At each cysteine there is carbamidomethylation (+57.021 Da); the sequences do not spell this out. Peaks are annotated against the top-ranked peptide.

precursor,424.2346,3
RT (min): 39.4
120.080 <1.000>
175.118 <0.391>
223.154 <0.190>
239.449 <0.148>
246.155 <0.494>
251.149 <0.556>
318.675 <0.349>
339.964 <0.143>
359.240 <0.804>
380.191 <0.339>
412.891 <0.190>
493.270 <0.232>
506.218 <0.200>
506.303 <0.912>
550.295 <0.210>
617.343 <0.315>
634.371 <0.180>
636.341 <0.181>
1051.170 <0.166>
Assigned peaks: 120.080 is Imm-F, 506.303 is y4, 359.240 is y3, 251.149 is b2, 246.155 is y2, 175.118 is y1, 380.191 is b3, 617.343 is y5-NH3, 493.270 is b4, 550.295 is b5, 223.154 is a2
Putative peptide: HLELGSQFLAR - 99%
PTMs: none
Theoretical neutral mass: 1269.6830 Da
Precursor mass error: -0.8 ppm
Intensity explained: 78%
Protein match: J domain-containing protein (dnj-7, P91189)
Residues: 29-39
Protein's organism: Caenorhabditis elegans
Measured neutral mass: 1269.682 Da
Residues whose order the peaks leave open: H1-L2, S6-Q7

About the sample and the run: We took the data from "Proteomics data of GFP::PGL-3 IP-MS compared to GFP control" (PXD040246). Sample organism: Caenorhabditis elegans. Recorded for this sample: material: embryos; treatment: heat stress (26 °C); extract: GFP-Trap immunoprecipitation. The peptides come from proteins digested with trypsin. Peptides were fragmented with HCD and the spectra were recorded on Orbitrap Exploris 480.